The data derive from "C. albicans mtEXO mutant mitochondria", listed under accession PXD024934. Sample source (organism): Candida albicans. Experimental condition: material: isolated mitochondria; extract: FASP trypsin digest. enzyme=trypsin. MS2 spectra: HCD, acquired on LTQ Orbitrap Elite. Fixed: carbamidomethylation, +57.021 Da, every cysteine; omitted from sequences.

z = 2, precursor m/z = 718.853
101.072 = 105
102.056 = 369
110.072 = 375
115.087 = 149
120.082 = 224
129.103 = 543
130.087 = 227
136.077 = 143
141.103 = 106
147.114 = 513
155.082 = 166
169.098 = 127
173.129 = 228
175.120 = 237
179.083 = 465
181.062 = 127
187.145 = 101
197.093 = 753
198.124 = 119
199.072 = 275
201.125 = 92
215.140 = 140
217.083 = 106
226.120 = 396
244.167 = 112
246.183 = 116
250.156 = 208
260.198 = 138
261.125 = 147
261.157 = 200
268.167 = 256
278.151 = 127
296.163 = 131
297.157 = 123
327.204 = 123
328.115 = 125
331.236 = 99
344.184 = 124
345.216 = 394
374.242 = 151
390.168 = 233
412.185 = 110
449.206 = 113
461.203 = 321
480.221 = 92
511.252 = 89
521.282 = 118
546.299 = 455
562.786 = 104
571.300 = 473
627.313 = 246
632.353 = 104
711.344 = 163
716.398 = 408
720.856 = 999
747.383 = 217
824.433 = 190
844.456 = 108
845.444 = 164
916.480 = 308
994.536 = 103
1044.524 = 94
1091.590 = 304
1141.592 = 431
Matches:
1. ESEPGILNHDPTK, probability 90%
PTMs: none | Calculated mass: 1435.6943 Da | Share of listed intensity explained: 32% | Cleavages seen: 7 of 12 | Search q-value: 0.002 | Source protein: Glycine cleavage system H protein (GCV3, Q5AKX1) | Location: 127-139 | Observed mass: 1435.691 Da | Specificity: one end was not made by the enzyme | Residues the ladder does not order: E1-S2, G5-I6, N8-D10, P11-T12
Ion assignments:
102.056 → a1
110.072 → immonium H
129.103 → y1-H2O
130.087 → y1-NH3
147.114 → y1
199.072 → b2-H2O
217.083 → b2
268.167 → int. PGI
327.204 → y3-H2O
328.115 → b3-H2O
345.216 → y3
480.221 → int. LNHD
546.299 → y10^2
632.353 → int. PGILNH
711.344 → y6
824.433 → y7
994.536 → y9
1091.590 → y10